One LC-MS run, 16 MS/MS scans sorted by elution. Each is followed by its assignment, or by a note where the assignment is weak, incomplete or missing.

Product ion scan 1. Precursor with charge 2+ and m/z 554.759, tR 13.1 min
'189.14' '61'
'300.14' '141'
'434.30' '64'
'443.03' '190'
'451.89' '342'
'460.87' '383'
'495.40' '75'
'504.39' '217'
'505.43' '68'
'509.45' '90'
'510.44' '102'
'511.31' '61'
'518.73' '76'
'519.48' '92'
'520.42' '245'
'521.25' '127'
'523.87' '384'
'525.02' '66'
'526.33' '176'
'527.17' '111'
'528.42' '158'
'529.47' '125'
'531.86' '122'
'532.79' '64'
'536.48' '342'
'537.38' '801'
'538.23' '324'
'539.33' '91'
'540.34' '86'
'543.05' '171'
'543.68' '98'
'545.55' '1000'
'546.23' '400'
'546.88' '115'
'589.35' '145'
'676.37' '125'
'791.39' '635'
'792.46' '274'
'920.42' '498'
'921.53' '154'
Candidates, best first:
* TSEN(+0.98)SNNTIK (firm, 98%)
Elemental formula: C43H73N13O21; Explained intensity: 42%; Bond coverage: 5 of 9
Labelled peaks:
b2: 189.14
b3-H2O: 300.14
y8++: 460.87
y9-H2O++: 495.40
y9++: 504.39
p-H2O++: 545.55
y5: 589.35
y6: 676.37
y7: 791.39
y7 isotope: 792.46
y8: 920.42
y8 isotope: 921.53

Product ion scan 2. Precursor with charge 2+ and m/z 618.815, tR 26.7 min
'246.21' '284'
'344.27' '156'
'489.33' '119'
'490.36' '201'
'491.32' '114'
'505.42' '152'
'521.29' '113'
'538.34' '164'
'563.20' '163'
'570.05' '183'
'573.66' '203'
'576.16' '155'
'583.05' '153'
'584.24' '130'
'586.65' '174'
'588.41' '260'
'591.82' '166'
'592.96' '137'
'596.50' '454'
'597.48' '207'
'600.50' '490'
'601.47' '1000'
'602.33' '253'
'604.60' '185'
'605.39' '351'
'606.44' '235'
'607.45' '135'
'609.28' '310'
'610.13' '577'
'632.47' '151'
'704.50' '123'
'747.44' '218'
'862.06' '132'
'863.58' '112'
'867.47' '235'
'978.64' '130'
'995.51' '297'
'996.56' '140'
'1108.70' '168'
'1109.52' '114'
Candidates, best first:
* KIQYVN(+0.98)DEAR (firm, 98%)
Elemental formula: C53H85N15O19; Explained intensity: 33%; Bond coverage: 7 of 9
Labelled peaks:
y2: 246.21
y4: 490.36
a4: 505.42
y5: 605.39
p-H2O++: 610.13
b5: 632.47
y6: 704.50
b6: 747.44
y7: 867.47
y8: 995.51
y8 isotope: 996.56
y9: 1108.70
y9 isotope: 1109.52

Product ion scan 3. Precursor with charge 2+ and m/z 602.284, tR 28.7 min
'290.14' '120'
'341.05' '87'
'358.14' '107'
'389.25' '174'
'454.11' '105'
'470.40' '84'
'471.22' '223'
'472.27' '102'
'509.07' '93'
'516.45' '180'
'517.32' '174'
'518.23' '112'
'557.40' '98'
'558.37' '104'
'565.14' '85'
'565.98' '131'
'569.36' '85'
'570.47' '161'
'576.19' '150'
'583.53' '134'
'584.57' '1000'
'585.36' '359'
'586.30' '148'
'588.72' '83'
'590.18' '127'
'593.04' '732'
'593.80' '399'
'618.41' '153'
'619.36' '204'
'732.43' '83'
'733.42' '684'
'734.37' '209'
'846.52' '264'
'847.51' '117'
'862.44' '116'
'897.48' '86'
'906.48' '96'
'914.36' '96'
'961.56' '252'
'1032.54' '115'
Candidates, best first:
* GNADLN(+0.98)TQVDR (good, 95%)
Elemental formula: C47H78N16O21; Explained intensity: 46%; Bond coverage: 8 of 10
Labelled peaks:
y2: 290.14
b4: 358.14
y3: 389.25
b5: 471.22
y4: 517.32
b6-NH3: 569.36
p-H2O++: 593.04
y5: 618.41
y6: 733.42
y6 isotope: 734.37
y7: 846.52
y7 isotope: 847.51
b9-NH3: 897.48
b9: 914.36
y8: 961.56
y9: 1032.54

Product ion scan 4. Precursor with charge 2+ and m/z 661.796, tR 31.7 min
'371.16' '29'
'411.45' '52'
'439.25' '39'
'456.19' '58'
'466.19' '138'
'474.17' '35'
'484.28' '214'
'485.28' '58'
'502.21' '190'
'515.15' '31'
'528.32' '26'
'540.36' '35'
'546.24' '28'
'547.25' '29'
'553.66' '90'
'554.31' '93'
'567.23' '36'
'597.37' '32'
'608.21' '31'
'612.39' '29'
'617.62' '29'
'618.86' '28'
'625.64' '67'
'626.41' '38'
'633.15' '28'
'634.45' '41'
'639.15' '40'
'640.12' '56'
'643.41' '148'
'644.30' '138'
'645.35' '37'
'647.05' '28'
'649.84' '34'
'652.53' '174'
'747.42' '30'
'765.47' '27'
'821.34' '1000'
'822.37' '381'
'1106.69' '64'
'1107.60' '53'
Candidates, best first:
* SEN(+0.98)GIPNDYNAK (speculative, 30%)
Labelled peaks:
b4-H2O: 371.16
a5: 474.17
b5-H2O: 484.28
b5: 502.21
y10++: 553.66
p-H2O++: 652.53
y7: 821.34
y7 isotope: 822.37
y10: 1106.69
y10 isotope: 1107.60

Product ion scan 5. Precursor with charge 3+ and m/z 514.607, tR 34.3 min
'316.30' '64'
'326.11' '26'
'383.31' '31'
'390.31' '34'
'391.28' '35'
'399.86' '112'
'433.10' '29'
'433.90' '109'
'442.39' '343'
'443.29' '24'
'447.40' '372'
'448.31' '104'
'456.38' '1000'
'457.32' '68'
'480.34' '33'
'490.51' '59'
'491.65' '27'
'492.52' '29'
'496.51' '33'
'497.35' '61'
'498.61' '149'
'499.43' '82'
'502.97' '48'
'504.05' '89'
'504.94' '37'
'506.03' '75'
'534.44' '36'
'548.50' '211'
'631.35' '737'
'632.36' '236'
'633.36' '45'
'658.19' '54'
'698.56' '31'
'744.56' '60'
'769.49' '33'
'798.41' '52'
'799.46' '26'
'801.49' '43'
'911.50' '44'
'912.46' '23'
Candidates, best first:
* VKHN(+0.98)GNFILAGNEK (good, 90%)
Elemental formula: C68H108N20O21; Explained intensity: 63%; Bond coverage: 6 of 13
Labelled peaks:
y3: 390.31
b7++: 399.86
y4 or b8-H2O++: 447.40
b8++: 456.38
b4: 480.34
b10++: 548.50
y6: 631.35
y6 isotope: 632.36
b13++: 698.56
y7: 744.56
b7: 798.41
b7 isotope: 799.46
b8: 911.50
b8 isotope: 912.46

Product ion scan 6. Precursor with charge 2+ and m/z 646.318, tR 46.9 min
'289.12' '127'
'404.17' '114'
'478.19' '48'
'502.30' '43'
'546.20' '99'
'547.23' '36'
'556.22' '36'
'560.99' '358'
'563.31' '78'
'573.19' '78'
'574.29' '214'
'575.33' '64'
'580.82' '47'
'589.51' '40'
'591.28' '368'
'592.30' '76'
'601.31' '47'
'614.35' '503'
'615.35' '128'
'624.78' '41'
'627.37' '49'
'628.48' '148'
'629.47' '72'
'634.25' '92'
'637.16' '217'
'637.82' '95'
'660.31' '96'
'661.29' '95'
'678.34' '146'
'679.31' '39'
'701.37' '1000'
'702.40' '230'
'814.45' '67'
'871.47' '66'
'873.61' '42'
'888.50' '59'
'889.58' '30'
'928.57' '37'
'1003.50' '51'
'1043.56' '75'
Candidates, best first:
* FTDNISPLN(+0.98)NR (firm, 98%)
Elemental formula: C55H86N16O20; Explained intensity: 75%; Bond coverage: 7 of 10
Labelled peaks:
y2: 289.12
y3: 404.17
b4: 478.19
a5: 563.31
b5-H2O: 573.19
b5-NH3: 574.29
b5-NH3 isotope: 575.33
b5: 591.28
b5 isotope: 592.30
y5: 614.35
y5 isotope: 615.35
p-H2O++: 637.16
b6-H2O: 660.31
b6: 678.34
b6 isotope: 679.31
y6: 701.37
y6 isotope: 702.40
y7: 814.45
b8-NH3: 871.47
b8: 888.50
b8 isotope: 889.58
y8: 928.57
b9: 1003.50
y9: 1043.56

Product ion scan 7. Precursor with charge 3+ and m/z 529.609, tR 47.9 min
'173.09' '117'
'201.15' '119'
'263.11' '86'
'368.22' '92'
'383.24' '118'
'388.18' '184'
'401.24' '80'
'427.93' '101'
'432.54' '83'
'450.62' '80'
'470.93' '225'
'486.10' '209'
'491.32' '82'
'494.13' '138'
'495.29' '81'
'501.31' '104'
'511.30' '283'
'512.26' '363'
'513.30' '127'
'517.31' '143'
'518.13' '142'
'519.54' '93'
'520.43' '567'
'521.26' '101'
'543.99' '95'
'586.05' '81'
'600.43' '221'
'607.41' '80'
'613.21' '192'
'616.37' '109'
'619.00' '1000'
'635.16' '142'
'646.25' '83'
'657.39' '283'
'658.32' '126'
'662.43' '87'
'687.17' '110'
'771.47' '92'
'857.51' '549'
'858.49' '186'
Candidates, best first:
* SLREN(+0.98)GIEADIVNR (good, 85%)
Elemental formula: C65H111N21O25; Explained intensity: 16%; Bond coverage: 6 of 13
Labelled peaks:
a2: 173.09
b2: 201.15
y3: 388.18
b8++: 450.62
y4: 501.31
b10++: 543.99
b11++: 600.43
y5: 616.37
b7: 771.47

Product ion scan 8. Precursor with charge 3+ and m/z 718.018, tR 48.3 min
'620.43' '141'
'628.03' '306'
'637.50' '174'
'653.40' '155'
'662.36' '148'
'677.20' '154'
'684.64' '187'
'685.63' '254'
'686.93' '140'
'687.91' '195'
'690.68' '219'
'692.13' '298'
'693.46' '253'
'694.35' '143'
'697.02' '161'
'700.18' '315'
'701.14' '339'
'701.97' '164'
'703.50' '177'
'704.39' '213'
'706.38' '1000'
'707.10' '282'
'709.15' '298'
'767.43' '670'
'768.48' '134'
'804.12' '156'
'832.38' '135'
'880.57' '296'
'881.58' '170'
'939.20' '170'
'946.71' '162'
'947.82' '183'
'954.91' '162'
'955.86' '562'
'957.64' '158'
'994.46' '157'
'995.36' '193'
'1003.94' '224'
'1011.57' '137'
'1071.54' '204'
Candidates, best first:
* LENEKN(+0.98)DLNSNLNYTLEK (speculative, 35%)
* LEN(+0.98)EKNDLNSNLNYTLEK (speculative, 35%)
* LENEKNDLN(+0.98)SNLNYTLEK (speculative, 20%)
* LENEKNDLNSN(+0.98)LNYTLEK (speculative, 5%)
Labelled peaks for the leading candidate:
b11-H2O++: 628.03
y5: 653.40
b12++: 693.46
y6: 767.43
y6 isotope: 768.48
y7: 880.57
y7 isotope: 881.58
b16++: 939.20
y16++: 955.86
y8: 994.46
b9: 1071.54

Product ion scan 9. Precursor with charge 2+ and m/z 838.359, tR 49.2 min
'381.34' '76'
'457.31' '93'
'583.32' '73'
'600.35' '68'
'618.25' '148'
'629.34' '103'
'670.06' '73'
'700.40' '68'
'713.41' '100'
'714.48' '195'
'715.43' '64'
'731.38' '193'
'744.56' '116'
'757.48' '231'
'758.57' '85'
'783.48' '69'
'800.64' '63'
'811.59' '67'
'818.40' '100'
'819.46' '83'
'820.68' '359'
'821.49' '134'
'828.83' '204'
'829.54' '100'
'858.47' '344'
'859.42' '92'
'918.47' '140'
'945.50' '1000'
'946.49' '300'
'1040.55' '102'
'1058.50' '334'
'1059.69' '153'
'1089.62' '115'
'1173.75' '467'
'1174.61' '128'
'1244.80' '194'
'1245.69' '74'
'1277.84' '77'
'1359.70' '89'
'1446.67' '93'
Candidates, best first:
* N(+0.98)NSDADLSNDTFYAK (tentative, 55%)
* NN(+0.98)SDADLSNDTFYAK (tentative, 40%)
Labelled peaks for the leading candidate:
y3: 381.34
b6-H2O: 600.35
b6: 618.25
y5: 629.34
b7-H2O: 713.41
b7: 731.38
y6: 744.56
b8: 818.40
p-H2O++: 829.54
y7: 858.47
y7 isotope: 859.42
y8: 945.50
y8 isotope: 946.49
y9-H2O: 1040.55
y9: 1058.50
y9 isotope: 1059.69
y10: 1173.75
y10 isotope: 1174.61
y11: 1244.80
y11 isotope: 1245.69
y12: 1359.70
y13: 1446.67

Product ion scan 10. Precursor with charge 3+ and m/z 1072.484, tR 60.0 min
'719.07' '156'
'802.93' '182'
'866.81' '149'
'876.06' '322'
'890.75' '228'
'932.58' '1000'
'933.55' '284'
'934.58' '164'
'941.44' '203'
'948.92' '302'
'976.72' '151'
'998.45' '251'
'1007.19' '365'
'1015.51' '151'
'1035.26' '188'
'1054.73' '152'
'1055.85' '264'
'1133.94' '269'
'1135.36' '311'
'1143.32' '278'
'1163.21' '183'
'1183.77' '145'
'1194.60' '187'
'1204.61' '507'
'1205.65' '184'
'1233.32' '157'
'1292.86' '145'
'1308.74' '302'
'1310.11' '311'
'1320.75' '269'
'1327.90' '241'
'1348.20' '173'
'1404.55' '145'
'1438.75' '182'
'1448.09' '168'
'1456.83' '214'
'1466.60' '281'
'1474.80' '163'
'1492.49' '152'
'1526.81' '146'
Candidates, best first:
* N(+0.98)GFKDGENIDIDFQNAQNDM(+15.99)PTTQSIASK (fair, 75%)
* NGFKDGEN(+0.98)IDIDFQNAQNDM(+15.99)PTTQSIASK (speculative, 10%)
Labelled peaks for the leading candidate:
y13++: 719.07
b16++: 890.75
y9: 932.58
y9 isotope: 933.55
y17++: 948.92
y27+++: 1015.51
y11: 1194.60
b11: 1204.61
b11 isotope: 1205.65
y12: 1308.74
b13: 1466.60

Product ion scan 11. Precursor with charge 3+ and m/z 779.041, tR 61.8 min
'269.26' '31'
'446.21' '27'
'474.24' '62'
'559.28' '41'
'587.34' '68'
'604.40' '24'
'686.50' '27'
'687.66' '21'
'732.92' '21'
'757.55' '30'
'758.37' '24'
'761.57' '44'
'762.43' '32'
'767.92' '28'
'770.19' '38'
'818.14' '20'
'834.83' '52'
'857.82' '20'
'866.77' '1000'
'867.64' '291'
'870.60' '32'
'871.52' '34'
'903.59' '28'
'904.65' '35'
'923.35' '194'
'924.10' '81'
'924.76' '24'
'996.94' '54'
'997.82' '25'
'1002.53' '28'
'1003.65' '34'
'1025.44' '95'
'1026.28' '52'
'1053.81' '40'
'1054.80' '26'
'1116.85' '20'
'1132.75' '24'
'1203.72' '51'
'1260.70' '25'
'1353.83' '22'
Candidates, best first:
* NN(+0.98)GGFIPGIRPGEPTM(+15.99)DYLNR (fair, 80%)
* N(+0.98)NGGFIPGIRPGEPTM(+15.99)DYLNR (speculative, 5%)
Labelled peaks for the leading candidate:
b5-NH3: 474.24
b6-NH3: 587.34
b6: 604.40
y12++: 732.92
y14++: 818.14
y15++: 866.77
b9: 871.52
y16++: 923.35
y8: 1025.44
y8 isotope: 1026.28
y19++: 1053.81

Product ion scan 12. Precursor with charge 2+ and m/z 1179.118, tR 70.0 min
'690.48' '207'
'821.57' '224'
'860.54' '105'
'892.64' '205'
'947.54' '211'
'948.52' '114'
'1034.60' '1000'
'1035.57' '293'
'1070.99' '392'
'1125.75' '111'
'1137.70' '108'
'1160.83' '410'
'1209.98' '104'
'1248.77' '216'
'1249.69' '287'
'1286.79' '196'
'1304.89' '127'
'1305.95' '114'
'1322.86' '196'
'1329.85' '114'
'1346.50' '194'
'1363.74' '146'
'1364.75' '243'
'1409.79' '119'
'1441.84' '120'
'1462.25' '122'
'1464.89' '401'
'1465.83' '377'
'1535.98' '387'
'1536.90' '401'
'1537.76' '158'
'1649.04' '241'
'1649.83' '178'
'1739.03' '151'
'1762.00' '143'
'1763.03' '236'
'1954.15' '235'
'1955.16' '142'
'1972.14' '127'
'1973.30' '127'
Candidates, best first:
* ESPAPIILATDTLSSDQNVAVSK at M+1 (firm, 99%)
Elemental formula: C101H170N26O38; Explained intensity: 68%; Bond coverage: 11 of 22
Labelled peaks:
b7-H2O: 690.48
b8: 821.57
y8: 860.54
b9: 892.64
y9: 947.54
y9 isotope: 948.52
y10: 1034.60
y10 isotope: 1035.57
y21++: 1070.99
y12: 1248.77
b13-H2O: 1304.89
b13-H2O isotope: 1305.95
b13: 1322.86
y13: 1363.74
b14: 1409.79
y14: 1464.89
y14 isotope: 1465.83
y15: 1535.98
y15 isotope: 1536.90
y16: 1649.04
y17: 1762.00
y19-H2O: 1954.15
y19: 1972.14
y19 isotope: 1973.30

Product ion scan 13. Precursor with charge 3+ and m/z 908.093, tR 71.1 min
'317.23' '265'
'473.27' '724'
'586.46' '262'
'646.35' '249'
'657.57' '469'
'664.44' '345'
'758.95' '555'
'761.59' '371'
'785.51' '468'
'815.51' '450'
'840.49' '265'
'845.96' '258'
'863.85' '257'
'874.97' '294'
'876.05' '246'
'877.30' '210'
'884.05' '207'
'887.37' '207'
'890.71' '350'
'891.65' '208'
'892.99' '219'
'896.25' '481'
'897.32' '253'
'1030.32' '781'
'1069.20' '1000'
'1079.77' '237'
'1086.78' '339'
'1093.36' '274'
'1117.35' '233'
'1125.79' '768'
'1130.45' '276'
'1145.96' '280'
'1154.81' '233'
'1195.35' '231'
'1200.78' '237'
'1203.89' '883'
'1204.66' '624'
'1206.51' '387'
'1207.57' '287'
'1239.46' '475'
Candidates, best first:
* N(+0.98)GQYTVNSNNLGMQNDWQALGVAAR (tentative, 40%)
* NGQYTVNSNN(+0.98)LGMQNDWQALGVAAR (speculative, 25%)
* NGQYTVNSN(+0.98)NLGMQNDWQALGVAAR (speculative, 10%)
* NGQYTVN(+0.98)SNNLGMQNDWQALGVAAR (speculative, 10%)
Labelled peaks for the leading candidate:
y3: 317.23
y5: 473.27
y6: 586.46
b6-H2O: 646.35
y7: 657.57
b6: 664.44
y14++: 758.95
y8: 785.51
y15++: 815.51
y19++: 1030.32
b19++: 1069.20
y20++: 1079.77
y10: 1086.78
b10: 1093.36
b20++: 1125.79
y21++: 1130.45
y11: 1200.78
b22++: 1203.89
b11: 1206.51
b11 isotope: 1207.57
b23++: 1239.46

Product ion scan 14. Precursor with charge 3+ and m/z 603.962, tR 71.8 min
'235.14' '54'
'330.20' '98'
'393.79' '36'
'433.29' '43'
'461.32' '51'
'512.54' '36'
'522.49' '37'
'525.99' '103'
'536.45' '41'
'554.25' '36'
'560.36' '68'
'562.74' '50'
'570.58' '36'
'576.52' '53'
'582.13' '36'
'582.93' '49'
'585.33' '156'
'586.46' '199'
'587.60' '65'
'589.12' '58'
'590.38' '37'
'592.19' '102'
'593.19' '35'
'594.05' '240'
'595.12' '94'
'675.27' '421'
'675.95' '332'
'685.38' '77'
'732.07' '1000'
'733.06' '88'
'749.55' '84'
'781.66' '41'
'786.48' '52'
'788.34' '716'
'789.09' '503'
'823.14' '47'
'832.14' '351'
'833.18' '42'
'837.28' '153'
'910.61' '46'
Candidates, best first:
* FSILYN(+0.98)SFGFENKDK (fair, 80%)
* FSILYNSFGFEN(+0.98)KDK (speculative, 10%)
Labelled peaks for the leading candidate:
b2: 235.14
b3-H2O: 330.20
b4: 461.32
y13+++: 525.99
y9++: 536.45
y10++: 594.05
y11++: 675.27
y12++: 732.07
y13++: 788.34
y14++: 832.14
y7: 837.28

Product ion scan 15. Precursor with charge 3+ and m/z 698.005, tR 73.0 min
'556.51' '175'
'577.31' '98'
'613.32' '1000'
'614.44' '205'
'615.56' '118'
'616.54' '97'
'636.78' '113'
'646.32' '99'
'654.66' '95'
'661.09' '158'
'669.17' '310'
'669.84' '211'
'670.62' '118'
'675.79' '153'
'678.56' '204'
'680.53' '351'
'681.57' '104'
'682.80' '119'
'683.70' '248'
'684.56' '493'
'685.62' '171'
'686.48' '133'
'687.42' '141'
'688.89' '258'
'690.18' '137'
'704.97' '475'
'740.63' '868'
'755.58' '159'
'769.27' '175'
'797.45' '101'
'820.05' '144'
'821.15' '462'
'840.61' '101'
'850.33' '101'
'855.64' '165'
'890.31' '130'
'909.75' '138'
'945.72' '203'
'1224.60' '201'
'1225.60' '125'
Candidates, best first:
* DGYGNN(+0.98)GM(+15.99)LVDALAAGPLAAGK (fair, 65%)
* DGYGN(+0.98)NGM(+15.99)LVDALAAGPLAAGK (speculative, 10%)
Labelled peaks for the leading candidate:
y6: 556.51
b11++ or y13++: 577.31
b13++: 669.17
y8: 684.56
y8 isotope: 685.62
b14++: 704.97
b15++: 740.63
y9: 755.58
b16++: 769.27
b19++: 909.75
b12: 1224.60
b12 isotope: 1225.60

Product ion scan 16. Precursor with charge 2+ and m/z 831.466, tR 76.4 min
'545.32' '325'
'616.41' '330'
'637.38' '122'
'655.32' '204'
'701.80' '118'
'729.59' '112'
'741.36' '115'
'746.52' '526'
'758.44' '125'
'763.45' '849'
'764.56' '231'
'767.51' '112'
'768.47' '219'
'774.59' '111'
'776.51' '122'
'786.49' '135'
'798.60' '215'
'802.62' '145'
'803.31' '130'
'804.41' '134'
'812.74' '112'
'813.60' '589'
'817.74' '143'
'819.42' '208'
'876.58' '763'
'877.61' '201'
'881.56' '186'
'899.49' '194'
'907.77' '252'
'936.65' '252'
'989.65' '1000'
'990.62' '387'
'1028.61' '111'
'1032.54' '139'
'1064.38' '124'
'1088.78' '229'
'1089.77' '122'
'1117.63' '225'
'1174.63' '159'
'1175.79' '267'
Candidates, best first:
* GIGN(+0.98)GSSVIIFAGIISR (good, 95%)
Elemental formula: C74H124N20O23; Explained intensity: 68%; Bond coverage: 9 of 16
Labelled peaks:
y5: 545.32
y6: 616.41
b8-H2O: 655.32
y15++: 746.52
a9: 758.44
y7: 763.45
y7 isotope: 764.56
b9-H2O: 768.47
b9: 786.49
y8: 876.58
y8 isotope: 877.61
b10-H2O: 881.56
b10: 899.49
y9: 989.65
y9 isotope: 990.62
b11-H2O: 1028.61
y10: 1088.78
y10 isotope: 1089.77
b12: 1117.63
b13: 1174.63
y11: 1175.79

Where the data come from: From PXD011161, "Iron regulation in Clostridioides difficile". Sample origin: Clostridioides difficile 050-P50-2011. The study examines how Clostridioides difficile adapts to iron limitation and what role the ferric uptake regulator Fur plays, using transcriptomics, proteomics and metabolomics. Wild type and a fur mutant were grown in minimal medium with low (0.2 µM) or high (15 µM) iron and harvested in exponential phase. The sample: material: cells (cytoplasmic proteome); genotype: wild type; treatment: low iron; dose: 0.2 µM iron; time: exponential growth phase; medium: Clostridium difficile minimal medium (CDMM). The proteins had been digested by trypsin. Mass spectrometer LTQ Orbitrap Elite, fragmentation CID. Fragment masses are of low resolution, good to about 0.5 m/z.